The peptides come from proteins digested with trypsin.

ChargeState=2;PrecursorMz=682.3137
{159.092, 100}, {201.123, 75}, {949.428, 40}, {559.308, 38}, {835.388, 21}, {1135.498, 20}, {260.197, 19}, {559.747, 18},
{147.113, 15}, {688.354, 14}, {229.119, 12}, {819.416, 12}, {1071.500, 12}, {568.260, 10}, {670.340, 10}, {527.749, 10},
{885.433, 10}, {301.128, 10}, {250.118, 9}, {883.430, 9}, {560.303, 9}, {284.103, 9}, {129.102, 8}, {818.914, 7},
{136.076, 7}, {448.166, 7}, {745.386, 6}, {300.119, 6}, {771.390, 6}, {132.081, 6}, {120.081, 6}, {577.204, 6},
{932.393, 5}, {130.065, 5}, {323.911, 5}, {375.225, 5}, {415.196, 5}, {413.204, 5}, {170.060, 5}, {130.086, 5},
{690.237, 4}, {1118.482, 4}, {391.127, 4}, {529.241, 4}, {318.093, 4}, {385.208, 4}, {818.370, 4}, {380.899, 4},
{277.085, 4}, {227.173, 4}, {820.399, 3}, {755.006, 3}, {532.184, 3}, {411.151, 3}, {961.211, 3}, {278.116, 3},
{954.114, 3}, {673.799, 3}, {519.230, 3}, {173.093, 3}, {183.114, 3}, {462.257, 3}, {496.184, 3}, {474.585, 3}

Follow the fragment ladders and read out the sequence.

Precursor m/z 682.3137, charge 2+, neutral mass 1362.613 Da.

y series read C-terminus first; origin at water plus a proton (19.018):
y1 147.113: +128.095 = K
y2 260.197: +113.084 = L/I
y3 375.225: +115.028 = D
y4 462.257: +87.032 = S
y5 559.308: +97.051 = P
y6 688.354: +129.046 = E
y7 835.388: +147.034 = M(+15.99)
y8 949.428: +114.040 = N
y9 1135.498: +186.070 = W
Beyond the last y ion, up to the whole peptide (MH+): 228.12 = possibly D + L/I, or E + V (order not shown)

Beginning at a proton (1.007), read the b ions from the N-terminus:
b2 229.119: +228.112 = possibly D + L/I, or E + V, or M + P (order not shown)
b3 415.196: +186.077 = W
b4 529.241: +114.045 = N

Reading, N- to C-terminus: {228.112}WNM[Oxidation]EPSDLK (unresolved stretches are given as masses). Leu and Ile weigh the same, so both are written L.

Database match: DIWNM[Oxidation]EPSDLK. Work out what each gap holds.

228.112 Da is DI, whose residues add up to 228.111.
Total: 1362.613 Da calculated, 1362.613 Da from the precursor.

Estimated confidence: secure, 99%
Annotation: 159.092 immonium W, 201.123 a2, 949.428 y8, 559.308 y5, 835.388 y7, 1135.498 y9, 260.197 y2, 559.747 y9-NH3++, 147.113 y1, 688.354 y6, 229.119 b2, 568.260 y9++, 670.340 y6-H2O, 885.433 y8-CH4SO, 301.128 int WN, 129.102 y1-H2O, 448.166 int WNM[Oxidation], 300.119 int PSD, 771.390 y7-CH4SO, 577.204 int WNM[Oxidation]E, 375.225 y3, 415.196 b3, 413.204 int PSDL, 130.086 y1-NH3, 1118.482 y9-NH3, 391.127 int NM[Oxidation]E, 529.241 b4, 818.370 y7-NH3, 277.085 int M[Oxidation]E, 673.799 precursor-NH3++, 462.257 y4